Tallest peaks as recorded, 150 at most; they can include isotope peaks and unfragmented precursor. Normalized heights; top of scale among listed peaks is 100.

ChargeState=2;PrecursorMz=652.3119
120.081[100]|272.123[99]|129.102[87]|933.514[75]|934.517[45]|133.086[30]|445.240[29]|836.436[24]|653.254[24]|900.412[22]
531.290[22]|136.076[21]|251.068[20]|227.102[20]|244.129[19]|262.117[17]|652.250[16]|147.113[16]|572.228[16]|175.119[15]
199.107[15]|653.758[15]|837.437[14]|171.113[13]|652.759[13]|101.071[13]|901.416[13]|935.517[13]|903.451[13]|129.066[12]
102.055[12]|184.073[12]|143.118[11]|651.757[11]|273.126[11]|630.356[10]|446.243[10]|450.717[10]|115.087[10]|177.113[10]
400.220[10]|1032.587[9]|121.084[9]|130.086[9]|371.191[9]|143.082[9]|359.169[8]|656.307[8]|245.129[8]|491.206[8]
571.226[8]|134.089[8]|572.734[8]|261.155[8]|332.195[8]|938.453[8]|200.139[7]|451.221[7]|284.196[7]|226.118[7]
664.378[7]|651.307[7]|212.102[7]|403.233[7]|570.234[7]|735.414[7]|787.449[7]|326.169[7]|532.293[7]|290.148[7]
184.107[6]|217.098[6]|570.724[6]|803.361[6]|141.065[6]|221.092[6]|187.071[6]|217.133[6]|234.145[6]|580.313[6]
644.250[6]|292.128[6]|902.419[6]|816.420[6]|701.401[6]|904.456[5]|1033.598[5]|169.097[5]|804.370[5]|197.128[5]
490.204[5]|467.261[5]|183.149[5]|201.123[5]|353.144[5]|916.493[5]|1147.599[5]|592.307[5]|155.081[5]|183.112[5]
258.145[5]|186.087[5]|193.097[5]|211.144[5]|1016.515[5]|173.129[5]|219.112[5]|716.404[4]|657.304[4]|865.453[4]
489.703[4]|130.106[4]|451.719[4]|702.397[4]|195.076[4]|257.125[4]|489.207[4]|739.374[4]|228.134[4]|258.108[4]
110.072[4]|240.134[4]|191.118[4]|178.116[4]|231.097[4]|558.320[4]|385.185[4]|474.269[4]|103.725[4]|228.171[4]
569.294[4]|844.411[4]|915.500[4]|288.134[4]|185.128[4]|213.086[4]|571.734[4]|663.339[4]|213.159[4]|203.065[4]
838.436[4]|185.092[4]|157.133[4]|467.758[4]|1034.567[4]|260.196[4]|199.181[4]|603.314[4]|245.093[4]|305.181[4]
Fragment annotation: 147.113 y1 +K, 234.145 y2 +S, 305.181 y3 +A, 656.307 y6 +GM(ox)F, 450.717 y8++ +PF, 143.082 b2 +AA, 290.148 b3 +F, 129.102 y1-H2O, 130.086 y1-NH3, 592.307 y6-CH4SO, 739.374 y7-CH4SO, 115.087 a2, 120.081 F immonium, 121.084 F immonium iso1, 130.106 y1-H2O iso1, 451.221 y8++ iso1, 451.719 y8++ iso2
Rank 1: AAFNPFGM(ox)FASK (99%)
Modified residues: oxidation on M8
Chemical formula: C61H86N14O16S
Monoisotopic mass: 1302.6067 Da
Bonds covered: 7 of 11
Protein: NAD(P)-binding domain-containing protein (D9Q98_010055, A0A9D4TN01)
Species: Chlorella vulgaris
Observed mass: 1302.609 Da

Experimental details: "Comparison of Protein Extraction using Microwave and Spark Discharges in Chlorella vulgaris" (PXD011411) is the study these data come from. The sample was taken from Chlorella vulgaris. Sample details: material: whole cells; treatment: spark discharge; extract: pellet; time: directly processed. The digest was prepared with trypsin. The instrument was Q Exactive, and the fragmentation method was HCD.